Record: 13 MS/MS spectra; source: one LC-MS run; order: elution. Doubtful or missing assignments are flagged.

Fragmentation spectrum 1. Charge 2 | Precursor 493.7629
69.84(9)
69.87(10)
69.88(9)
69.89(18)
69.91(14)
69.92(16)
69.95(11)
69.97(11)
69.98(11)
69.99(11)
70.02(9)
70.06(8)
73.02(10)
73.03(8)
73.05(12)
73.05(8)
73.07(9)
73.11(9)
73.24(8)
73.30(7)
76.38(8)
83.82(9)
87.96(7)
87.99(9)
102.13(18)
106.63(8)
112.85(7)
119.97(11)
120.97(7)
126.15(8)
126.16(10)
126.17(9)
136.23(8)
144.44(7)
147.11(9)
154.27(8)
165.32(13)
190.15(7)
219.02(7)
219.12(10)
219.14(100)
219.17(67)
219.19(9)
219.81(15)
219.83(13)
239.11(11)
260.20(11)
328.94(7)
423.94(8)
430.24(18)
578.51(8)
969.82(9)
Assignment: none found

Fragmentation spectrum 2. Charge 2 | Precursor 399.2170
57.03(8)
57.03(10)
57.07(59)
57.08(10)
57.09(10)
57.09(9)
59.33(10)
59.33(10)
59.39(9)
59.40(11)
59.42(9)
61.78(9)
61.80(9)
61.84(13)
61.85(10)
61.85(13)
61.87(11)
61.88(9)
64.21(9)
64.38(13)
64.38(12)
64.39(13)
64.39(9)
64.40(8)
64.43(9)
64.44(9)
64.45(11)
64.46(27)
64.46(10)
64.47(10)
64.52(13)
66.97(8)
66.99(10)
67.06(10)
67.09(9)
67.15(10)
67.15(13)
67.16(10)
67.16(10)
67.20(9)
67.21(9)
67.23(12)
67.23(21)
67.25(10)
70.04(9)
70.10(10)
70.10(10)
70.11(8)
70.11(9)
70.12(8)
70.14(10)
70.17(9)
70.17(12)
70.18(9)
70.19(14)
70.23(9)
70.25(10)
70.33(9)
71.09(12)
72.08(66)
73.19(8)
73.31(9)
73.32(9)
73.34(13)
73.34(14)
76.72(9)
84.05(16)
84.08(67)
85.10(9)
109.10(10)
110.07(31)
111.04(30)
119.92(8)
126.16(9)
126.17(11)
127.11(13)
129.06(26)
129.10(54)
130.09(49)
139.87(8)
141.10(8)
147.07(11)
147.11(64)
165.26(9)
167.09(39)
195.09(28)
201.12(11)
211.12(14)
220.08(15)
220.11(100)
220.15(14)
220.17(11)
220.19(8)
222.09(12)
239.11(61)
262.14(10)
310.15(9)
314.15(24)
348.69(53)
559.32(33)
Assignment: unassigned

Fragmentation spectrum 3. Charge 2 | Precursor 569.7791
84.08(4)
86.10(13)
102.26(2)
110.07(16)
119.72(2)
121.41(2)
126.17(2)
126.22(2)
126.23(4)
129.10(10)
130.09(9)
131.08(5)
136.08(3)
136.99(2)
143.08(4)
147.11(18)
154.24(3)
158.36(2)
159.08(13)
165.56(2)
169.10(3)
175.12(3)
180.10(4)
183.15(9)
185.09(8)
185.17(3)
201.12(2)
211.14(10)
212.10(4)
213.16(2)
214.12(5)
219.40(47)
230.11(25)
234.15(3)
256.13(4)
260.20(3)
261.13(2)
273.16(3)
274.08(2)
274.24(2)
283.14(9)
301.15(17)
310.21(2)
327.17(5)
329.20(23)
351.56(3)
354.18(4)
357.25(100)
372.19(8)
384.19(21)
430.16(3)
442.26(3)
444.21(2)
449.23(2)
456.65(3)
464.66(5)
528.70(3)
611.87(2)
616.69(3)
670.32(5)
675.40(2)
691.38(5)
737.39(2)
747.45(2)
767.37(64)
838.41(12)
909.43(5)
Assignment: none found

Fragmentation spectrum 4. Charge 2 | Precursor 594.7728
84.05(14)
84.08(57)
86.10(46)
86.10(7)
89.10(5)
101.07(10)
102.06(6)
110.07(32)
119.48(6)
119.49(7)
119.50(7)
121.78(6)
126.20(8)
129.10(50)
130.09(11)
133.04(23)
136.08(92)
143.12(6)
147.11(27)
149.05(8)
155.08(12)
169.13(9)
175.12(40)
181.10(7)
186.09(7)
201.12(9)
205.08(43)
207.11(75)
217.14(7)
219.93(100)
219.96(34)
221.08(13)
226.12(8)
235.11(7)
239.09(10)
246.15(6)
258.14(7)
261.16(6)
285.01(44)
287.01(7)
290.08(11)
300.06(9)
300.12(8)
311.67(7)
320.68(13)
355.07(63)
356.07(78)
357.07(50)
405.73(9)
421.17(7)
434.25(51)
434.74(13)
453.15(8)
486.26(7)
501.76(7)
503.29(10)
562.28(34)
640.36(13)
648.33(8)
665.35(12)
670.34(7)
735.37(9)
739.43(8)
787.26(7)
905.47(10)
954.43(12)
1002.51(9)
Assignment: AYC(cam)EYQLNK (confidence 50%)
Fragment ions:
136.08	Imm-Y
207.11	a2
84.08	Imm-K-NH3
129.10	y1-H2O
86.10	Imm-L/I
147.11	y1
133.04	Imm-C(cam)
84.05	Imm-E-H2O
954.43	y7
665.35	y5
130.09	y1-NH3
101.07	Imm-Q
648.33	y5-NH3
421.17	internal EYQ
235.11	b2
261.16	y2
102.06	Imm-E

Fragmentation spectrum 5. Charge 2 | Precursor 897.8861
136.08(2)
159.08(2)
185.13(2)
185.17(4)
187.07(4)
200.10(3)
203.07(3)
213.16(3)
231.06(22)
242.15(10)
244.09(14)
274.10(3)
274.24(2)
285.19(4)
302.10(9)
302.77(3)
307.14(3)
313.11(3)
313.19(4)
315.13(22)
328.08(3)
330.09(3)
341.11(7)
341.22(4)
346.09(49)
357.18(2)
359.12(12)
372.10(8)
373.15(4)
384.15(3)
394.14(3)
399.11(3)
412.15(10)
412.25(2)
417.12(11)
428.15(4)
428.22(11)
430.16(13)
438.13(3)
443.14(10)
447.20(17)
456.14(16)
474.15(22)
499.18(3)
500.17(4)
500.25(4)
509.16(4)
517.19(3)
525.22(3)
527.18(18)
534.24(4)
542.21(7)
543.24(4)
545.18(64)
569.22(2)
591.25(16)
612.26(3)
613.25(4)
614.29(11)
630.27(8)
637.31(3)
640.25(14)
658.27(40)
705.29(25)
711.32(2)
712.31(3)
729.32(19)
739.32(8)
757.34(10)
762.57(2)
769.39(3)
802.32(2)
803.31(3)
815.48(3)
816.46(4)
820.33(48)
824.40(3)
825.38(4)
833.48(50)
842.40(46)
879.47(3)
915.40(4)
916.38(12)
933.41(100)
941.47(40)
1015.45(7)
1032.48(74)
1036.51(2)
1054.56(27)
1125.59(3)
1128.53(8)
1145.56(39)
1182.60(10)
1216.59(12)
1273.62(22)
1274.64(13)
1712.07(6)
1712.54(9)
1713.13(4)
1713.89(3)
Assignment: no confident match

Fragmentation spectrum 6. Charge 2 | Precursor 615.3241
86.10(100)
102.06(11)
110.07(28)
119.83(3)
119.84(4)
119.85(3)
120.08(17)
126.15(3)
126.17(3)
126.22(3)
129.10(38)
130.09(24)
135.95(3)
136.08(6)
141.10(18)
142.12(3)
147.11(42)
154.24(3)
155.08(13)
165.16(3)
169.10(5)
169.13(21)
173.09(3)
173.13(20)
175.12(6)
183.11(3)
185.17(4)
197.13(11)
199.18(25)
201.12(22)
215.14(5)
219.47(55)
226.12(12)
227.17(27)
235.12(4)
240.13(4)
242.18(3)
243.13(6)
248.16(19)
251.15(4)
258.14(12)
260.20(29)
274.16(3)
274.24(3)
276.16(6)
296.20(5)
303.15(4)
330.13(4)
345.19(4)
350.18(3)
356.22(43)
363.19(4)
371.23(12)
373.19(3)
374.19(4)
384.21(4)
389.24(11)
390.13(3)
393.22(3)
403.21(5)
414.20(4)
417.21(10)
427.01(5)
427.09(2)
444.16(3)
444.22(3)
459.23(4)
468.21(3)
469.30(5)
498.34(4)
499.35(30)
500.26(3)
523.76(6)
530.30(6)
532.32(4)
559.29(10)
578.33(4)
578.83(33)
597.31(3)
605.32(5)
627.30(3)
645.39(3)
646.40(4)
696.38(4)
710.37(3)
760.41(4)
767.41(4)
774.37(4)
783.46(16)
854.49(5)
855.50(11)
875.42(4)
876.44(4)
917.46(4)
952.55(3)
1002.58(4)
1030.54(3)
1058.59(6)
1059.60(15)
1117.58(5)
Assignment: TIFTSYQLEK (confidence 50%)
Fragment ions:
86.10	Imm-L/I
147.11	y1
129.10	y1-H2O
130.09	y1-NH3
120.08	Imm-F
258.14	y2-H2O
371.23	y3-H2O
102.06	Imm-E
389.24	y3
197.13	b2-H2O
276.16	y2
136.08	Imm-Y
215.14	b2
384.21	y6++
767.41	y6

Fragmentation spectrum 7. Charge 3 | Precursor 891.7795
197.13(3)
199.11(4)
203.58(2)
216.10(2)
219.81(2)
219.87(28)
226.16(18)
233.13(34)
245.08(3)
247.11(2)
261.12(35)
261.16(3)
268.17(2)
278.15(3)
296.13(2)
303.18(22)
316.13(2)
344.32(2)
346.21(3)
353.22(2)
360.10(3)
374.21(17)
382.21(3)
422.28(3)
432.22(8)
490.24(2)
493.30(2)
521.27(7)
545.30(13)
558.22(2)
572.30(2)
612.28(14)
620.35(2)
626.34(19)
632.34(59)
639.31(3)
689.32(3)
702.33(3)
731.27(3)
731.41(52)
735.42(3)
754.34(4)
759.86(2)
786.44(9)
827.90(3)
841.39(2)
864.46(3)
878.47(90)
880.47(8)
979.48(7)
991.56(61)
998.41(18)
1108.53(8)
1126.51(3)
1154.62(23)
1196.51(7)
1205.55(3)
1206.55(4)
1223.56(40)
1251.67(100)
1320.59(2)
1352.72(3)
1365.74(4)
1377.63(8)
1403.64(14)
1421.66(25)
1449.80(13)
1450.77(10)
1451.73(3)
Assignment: no confident match
Some peaks fit a peptide that may have been co-isolated: PKPVANQEDEDPTPYLFVSLEQR/3 at m/z 891.45, with b2 226.16, y2 303.18, b4 422.28, y3 432.22, y4 545.30, y5 632.34, y6 731.41, b7 735.42, b8 864.46, y7 878.47, b9 979.48, y8 991.56, b10 1108.53, y9 1154.62, b11 1223.56, y10 1251.67, y11 1352.72, b13 1421.66

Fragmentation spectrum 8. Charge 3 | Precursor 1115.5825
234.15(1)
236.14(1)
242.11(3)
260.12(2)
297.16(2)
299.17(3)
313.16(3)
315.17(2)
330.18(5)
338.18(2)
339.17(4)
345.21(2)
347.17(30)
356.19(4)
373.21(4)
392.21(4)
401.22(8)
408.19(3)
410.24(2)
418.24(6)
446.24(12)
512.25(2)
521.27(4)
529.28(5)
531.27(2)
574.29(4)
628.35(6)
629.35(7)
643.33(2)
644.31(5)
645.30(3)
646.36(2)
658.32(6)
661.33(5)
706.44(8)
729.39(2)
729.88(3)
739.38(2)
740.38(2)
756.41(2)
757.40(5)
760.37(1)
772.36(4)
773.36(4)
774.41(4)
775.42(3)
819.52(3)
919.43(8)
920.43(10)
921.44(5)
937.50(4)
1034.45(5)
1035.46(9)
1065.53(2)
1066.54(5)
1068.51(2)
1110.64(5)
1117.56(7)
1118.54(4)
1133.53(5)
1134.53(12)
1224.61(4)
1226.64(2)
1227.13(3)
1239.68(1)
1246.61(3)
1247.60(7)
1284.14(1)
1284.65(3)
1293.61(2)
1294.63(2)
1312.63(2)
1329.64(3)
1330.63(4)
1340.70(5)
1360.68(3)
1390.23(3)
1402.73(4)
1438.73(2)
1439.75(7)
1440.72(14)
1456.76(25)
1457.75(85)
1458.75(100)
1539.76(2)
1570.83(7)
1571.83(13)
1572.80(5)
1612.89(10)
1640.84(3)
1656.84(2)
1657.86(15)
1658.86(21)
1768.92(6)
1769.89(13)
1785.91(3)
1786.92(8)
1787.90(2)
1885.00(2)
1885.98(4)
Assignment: unassigned
Some peaks fit a peptide that may have been co-isolated: FAQVQSLPLIVDFNHESASK/2 at m/z 1115.58, with y2 234.15, b3 347.17, y4 392.21, b4 446.24, b5 574.29, y6 658.32, b6 661.33, y7 772.36, y8 919.43, y9 1034.45, y10 1133.53, y11 1246.61

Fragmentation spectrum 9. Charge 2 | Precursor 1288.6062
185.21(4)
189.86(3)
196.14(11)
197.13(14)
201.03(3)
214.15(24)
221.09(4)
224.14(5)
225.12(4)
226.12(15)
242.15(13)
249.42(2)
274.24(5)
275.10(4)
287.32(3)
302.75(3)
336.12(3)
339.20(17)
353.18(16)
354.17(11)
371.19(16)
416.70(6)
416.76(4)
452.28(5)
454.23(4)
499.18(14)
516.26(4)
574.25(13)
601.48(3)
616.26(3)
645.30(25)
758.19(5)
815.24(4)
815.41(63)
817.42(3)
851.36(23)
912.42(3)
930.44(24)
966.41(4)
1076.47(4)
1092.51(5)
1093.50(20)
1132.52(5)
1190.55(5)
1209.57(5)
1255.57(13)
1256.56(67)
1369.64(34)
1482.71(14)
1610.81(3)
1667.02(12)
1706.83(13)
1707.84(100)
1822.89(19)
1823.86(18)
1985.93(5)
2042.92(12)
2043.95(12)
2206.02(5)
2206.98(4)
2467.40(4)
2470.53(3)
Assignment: no confident match

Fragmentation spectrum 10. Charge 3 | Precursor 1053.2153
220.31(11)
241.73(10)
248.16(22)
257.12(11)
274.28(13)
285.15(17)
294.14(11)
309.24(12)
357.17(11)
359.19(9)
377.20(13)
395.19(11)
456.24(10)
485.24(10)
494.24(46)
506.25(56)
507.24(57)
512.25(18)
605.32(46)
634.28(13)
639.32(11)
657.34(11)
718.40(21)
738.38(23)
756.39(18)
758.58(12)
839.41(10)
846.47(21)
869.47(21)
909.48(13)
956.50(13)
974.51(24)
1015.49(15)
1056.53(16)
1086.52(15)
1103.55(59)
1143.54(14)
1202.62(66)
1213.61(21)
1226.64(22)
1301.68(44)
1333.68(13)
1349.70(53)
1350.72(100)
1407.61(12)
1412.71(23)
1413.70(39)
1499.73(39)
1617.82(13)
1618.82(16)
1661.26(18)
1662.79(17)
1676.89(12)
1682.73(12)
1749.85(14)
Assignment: unidentified

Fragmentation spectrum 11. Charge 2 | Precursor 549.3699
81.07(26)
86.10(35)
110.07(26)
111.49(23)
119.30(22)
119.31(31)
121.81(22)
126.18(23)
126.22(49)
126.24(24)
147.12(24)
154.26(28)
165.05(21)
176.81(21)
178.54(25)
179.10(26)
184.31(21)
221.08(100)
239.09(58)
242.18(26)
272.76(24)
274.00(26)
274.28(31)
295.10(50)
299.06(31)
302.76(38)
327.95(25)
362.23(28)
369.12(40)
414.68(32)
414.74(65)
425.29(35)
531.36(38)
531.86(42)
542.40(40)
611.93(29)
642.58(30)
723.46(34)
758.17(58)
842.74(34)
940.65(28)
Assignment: not identified

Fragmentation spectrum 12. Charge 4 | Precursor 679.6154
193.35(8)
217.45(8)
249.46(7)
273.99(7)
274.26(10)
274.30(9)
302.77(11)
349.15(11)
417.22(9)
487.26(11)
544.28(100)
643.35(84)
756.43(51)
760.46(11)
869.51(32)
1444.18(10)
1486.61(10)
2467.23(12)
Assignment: no peptide assigned

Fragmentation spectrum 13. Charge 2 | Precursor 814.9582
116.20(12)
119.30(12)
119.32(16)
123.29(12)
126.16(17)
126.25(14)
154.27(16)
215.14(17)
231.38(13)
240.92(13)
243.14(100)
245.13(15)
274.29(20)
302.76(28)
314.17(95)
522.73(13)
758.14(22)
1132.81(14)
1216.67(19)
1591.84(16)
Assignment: LEAVPFFFTLIFGK (confidence 60%)
Fragment ions:
243.14	b2
314.17	b3
1216.67	y10
215.14	a2
245.13	internal PF

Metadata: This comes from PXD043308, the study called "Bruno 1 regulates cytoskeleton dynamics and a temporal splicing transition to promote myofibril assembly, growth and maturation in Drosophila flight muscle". This one is from Drosophila melanogaster. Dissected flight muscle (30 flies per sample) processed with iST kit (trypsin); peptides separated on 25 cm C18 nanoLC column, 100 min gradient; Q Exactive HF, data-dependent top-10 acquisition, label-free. Digestion: trypsin. Run on Q Exactive HF, fragmented with HCD.